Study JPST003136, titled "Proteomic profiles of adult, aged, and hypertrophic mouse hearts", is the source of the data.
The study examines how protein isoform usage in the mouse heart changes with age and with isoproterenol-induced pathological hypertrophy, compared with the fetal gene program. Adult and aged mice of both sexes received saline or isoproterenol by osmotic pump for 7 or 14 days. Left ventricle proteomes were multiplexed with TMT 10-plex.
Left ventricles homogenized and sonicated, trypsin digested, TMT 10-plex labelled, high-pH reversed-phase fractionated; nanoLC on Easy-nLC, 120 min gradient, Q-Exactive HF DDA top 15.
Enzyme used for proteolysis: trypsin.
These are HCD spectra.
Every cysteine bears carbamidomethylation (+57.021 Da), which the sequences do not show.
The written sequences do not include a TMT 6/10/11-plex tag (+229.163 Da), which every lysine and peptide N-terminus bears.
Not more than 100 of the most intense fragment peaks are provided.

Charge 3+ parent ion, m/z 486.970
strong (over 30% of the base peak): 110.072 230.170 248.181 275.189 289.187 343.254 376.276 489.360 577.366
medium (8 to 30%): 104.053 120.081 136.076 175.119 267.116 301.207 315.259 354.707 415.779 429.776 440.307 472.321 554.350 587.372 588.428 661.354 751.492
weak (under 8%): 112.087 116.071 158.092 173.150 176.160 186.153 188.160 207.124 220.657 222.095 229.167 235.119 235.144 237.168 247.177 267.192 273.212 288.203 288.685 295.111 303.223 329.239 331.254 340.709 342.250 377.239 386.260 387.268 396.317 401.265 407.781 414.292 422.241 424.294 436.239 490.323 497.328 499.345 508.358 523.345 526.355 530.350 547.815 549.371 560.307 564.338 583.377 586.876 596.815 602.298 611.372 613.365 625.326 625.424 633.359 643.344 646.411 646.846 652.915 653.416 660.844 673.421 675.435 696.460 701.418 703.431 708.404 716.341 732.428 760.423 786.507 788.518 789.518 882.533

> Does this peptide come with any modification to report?
No modification to report.

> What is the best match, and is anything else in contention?
LPHMYVIK [near certain, 99%]

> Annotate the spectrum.
Imm-M at 104.05, Imm-H at 110.07, Imm-Y at 136.08, int(PH-CO) at 207.12, intact tag at 230.17, int(PH) at 235.12, int(MY-CO) at 267.12, b3²⁺ at 289.19, int(MY) at 295.11, a1 at 315.26, b1 at 343.25, b4²⁺ at 354.71, y1 at 376.28, b5²⁺ at 436.24, b2 at 440.31, y2 at 489.36, a3 at 549.37, b3 at 577.37, y3 at 588.43, b4 at 708.40, y4 at 751.49, y5 at 882.53